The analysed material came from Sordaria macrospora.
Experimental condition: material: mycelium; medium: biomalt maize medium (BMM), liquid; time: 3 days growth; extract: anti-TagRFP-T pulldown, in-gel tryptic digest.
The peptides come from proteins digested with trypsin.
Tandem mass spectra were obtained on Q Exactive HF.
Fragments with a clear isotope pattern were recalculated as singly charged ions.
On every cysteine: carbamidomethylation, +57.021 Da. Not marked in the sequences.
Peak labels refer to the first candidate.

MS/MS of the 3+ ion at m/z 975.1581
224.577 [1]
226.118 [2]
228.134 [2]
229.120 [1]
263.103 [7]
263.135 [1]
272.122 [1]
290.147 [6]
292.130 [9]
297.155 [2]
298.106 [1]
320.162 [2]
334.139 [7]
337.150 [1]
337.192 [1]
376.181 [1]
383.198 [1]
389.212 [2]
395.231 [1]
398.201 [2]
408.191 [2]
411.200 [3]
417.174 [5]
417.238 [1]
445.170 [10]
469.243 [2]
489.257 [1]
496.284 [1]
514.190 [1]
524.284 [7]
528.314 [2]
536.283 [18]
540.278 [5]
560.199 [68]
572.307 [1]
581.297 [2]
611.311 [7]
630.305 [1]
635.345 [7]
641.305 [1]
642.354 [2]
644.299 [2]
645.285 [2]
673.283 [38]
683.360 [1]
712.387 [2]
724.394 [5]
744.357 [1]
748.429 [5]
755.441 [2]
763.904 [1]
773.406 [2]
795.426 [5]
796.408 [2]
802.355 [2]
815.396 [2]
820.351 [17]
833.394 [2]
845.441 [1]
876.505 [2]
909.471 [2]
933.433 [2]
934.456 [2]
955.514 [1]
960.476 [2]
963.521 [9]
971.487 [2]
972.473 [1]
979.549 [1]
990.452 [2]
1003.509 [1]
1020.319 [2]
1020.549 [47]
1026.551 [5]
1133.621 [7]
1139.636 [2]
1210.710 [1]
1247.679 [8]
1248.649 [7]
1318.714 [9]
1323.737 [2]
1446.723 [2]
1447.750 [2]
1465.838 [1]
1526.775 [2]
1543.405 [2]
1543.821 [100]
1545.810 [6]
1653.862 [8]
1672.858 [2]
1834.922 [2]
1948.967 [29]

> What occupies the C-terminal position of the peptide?
Arginine (R).

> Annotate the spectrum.
- 290.147: y(2) +DR
- 389.212: y(3) +V
- 536.283: y(4) +F
- 635.345: y(5) +V
- 748.429: y(6) +L
- 876.505: y(7) +Q
- 963.521: y(8) +S
- 1020.549: y(9) +G
- 1133.621: y(10) +I
- 1247.679: y(11) +N
- 1318.714: y(12) +A
- 1543.821: y(15) +PGA
- 1834.922: y(17) +YQ
- 298.106: b(3) +[-17.0265]-QDA
- 445.170: b(4) +F
- 560.199: b(5) +D
- 673.283: b(6) +L
- 820.351: b(7) +F
- 933.433: b(8) +L
- 990.452: b(9) +G
- 1003.509: y(9)-NH3
- 1526.775: y(15)-NH3
- 763.904: y(15)-NH3++
- 1653.862: y(16)-H2O
- 909.471: y(17)-NH3++
- 802.355: b(7)-H2O
- 417.174: a(4)
- 645.285: a(6)
- 226.118: internal-QP
- 228.134: internal-NI
- 229.120: internal-DL
- 263.103: internal-FD
- 292.130: internal-YQ
- 297.155: internal-PGAA
- 320.162: internal-GVY
- 334.139: internal-DAF
- 411.200: internal-PGAAN
- 524.284: internal-PGAANI

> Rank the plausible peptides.
[-17.0265]-QDAFDLFLGVYQPGAANIGSQLVFVDR
Confidence: near certain, 99%

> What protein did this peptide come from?
SAC domain-containing protein (SMACR_01583, A0A8S9A2D9), residues 563 to 589.

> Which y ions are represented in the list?
y2, y3, y4, y5, y6, y7, y8, y9, y10, y11, y12, y15 and y17.